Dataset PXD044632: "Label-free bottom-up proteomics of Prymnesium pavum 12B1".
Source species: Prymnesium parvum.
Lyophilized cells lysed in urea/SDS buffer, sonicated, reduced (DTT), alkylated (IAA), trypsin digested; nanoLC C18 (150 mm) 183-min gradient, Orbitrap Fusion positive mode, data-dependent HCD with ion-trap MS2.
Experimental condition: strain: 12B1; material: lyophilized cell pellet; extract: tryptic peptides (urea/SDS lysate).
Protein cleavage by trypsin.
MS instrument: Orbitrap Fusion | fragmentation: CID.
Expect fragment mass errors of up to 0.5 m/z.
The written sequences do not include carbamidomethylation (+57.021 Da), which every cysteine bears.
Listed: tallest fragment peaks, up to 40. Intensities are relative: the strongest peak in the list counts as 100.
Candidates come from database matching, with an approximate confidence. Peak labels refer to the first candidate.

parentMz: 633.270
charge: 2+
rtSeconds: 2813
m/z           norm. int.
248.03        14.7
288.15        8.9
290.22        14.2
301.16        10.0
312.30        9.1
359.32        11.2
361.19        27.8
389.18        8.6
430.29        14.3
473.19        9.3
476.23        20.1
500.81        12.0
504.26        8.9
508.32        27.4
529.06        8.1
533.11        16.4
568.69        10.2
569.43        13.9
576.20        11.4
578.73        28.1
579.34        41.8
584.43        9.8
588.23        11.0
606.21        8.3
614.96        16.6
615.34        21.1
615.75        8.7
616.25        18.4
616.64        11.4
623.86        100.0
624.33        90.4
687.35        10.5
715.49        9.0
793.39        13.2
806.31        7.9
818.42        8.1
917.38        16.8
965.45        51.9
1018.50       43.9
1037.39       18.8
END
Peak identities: [(290.22, "y2 +DR"), (361.19, "y3 +A"), (508.32, "y4 +F"), (579.34, "y5 +A"), (793.39, "y7 +DV"), (965.45, "y9 +GD"), (576.20, "y11(2+) +GE"), (301.16, "b3 +NGE"), (473.19, "b5 +GD"), (588.23, "b6 +D"), (687.35, "b7 +V"), (623.86, "precursor-18(2+)")]
Leading candidate: NGEGDDVAFADR
Conf.: 0.99
Modifications: none
Molecular formula: C51H76N16O22
Share of listed intensity explained: 41%
Cleavages seen: 8 of 11
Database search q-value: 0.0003
Protein match: PPIase cyclophilin-type domain-containing protein (AB1Y20_010800, A0AB34IRT2)
Species: Prymnesium parvum
Precursor neutral mass: 1264.525 Da